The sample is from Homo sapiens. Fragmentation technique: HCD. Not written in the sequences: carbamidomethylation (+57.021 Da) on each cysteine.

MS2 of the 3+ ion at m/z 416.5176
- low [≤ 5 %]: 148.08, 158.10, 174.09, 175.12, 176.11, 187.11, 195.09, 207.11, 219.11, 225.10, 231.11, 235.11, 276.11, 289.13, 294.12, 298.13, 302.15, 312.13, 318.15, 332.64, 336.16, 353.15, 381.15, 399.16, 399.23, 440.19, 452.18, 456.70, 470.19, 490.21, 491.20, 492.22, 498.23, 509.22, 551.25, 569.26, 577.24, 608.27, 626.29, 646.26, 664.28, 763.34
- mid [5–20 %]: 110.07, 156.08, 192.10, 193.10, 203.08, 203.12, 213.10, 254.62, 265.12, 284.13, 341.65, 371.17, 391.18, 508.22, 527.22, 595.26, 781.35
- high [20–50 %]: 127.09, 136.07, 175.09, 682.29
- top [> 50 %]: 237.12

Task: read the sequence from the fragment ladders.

With a charge of 3+, the precursor at m/z 416.5176 amounts to 1246.531 Da as a neutral molecule.

y ions read from the C-terminal end; the starting point is water plus a proton (19.018):
y1 156.08: +137.06 = H
y2 213.10: +57.02 = G
y3 284.13: +71.03 = A
y4 371.17: +87.04 = S
y5 508.22: +137.05 = H
y6 595.26: +87.04 = S
y7 682.29: +87.03 = S
y8 781.35: +99.06 = V
Remaining mass between the last y ion and MH+: 466.19 = a stretch that the mass alone does not identify

b ladder (N-terminus first), start = proton (1.007):
b2 265.12: +264.11 = a gap, perhaps T + Y
b3 336.16: +71.04 = A

From b 336.16, y 781.35 and the neutral mass: 131.04 = M

The steps fix [264.11 Da]AMVSSHSAGH, where a mass stands for residues that they leave open.

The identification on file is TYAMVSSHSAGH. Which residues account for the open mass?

264.11: TY, 264.111 by calculation
Total: 1246.540 Da calculated, 1246.531 Da from the precursor.

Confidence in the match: almost certain, 99%
Assigned peaks: 156.08 is y1; 213.10 is y2; 284.13 is y3; 371.17 is y4; 508.22 is y5; 254.62 is y5 2+; 595.26 is y6; 298.13 is y6 2+; 682.29 is y7; 341.65 is y7 2+; 781.35 is y8; 391.18 is y8 2+; 456.70 is y9 2+; 492.22 is y10 2+; 265.12 is b2; 336.16 is b3; 195.09 is y2-H2O; 353.15 is y4-H2O; 490.21 is y5-H2O; 577.24 is y6-H2O; 289.13 is y6-H2O 2+; 664.28 is y7-H2O; 332.64 is y7-H2O 2+; 763.34 is y8-H2O; 318.15 is b3-H2O; 237.12 is a2; 175.09 is internal AM-CO; 187.11 is internal VS; 203.08 is internal AM; 203.12 is internal MV-CO; 207.11 is internal YA-CO; 225.10 is internal SH; 231.11 is internal MV; 235.11 is internal YA; 294.12 is internal SSH-H2O; 302.15 is internal AMV; 312.13 is internal SSH; 399.16 is internal SSHS; 110.07 is immonium H; 136.07 is immonium Y